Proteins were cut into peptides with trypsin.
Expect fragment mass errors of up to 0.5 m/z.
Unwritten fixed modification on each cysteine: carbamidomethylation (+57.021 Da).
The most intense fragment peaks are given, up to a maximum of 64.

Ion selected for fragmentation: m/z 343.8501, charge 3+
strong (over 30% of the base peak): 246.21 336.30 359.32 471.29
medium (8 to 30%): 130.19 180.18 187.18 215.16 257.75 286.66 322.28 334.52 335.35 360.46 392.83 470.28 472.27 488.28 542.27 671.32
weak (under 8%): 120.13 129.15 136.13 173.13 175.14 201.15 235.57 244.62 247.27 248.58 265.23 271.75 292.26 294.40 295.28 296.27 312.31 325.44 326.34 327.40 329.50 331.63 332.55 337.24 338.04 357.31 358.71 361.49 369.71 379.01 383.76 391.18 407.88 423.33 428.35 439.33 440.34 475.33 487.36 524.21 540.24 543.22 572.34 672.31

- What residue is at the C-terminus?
  It is arginine (R).

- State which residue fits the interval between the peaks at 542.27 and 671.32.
  The two peaks differ by 129.05; this matches glutamate (E), residue mass 129.04.

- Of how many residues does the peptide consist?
  8 residues in total.

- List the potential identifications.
  KYSYELAR (secure, 99%)

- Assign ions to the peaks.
  175.14 [y1], 246.21 [y2], 359.32 [y3], 180.18 [y3(2+)], 488.28 [y4], 244.62 [y4(2+)], 369.71 [y6(2+)], 292.26 [b2], 542.27 [b4], 671.32 [b5], 336.30 [b5(2+)], 392.83 [b6(2+)], 470.28 [y4-18], 471.29 [y4-17], 136.13 [immonium Y], 360.46 [y3+i], 472.27 [y4-17+i], 543.22 [b4+i], 672.31 [b5+i]